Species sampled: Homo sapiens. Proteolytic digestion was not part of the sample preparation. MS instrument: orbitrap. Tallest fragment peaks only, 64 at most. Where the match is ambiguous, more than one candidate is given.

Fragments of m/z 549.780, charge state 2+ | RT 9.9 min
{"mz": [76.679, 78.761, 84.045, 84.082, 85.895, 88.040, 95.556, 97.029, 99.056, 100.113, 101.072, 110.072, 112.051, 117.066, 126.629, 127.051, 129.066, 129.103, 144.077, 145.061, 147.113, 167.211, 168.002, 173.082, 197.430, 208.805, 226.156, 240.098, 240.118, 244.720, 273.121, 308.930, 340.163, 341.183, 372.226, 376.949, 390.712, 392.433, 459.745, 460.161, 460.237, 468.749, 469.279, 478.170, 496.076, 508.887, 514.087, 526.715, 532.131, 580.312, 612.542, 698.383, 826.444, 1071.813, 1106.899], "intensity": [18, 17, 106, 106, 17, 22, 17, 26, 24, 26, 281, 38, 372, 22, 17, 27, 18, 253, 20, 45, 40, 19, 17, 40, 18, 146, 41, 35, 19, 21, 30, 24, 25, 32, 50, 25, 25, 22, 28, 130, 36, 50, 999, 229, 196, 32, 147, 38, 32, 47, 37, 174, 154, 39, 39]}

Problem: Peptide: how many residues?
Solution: Its length is 10 residues.

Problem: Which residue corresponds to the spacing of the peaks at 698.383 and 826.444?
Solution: Delta = 128.061; match: glutamine (Q) (residue mass 128.059).

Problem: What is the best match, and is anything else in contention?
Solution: GSQQTQPPQK (confidence 99%)

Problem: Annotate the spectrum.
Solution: {"84.05": "immonium Q-NH3", "84.08": "immonium K-NH3", "101.07": "immonium Q", "117.07": "a2", "127.05": "b2-H2O", "129.10": "y1-H2O", "145.06": "b2", "147.11": "y1", "273.12": "b3", "341.18": "y6-NH3(2+)", "372.23": "y3", "468.75": "y8-H2O(2+)", "469.28": "y4", "580.31": "y5-NH3", "698.38": "y6", "826.44": "y7"}

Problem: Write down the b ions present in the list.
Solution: b2 and b3.

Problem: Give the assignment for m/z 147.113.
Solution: m/z 147.113 is labelled y1, which refers to the last residue (K), charge 1+.

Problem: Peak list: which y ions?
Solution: y1, y3, y4, y6 and y7.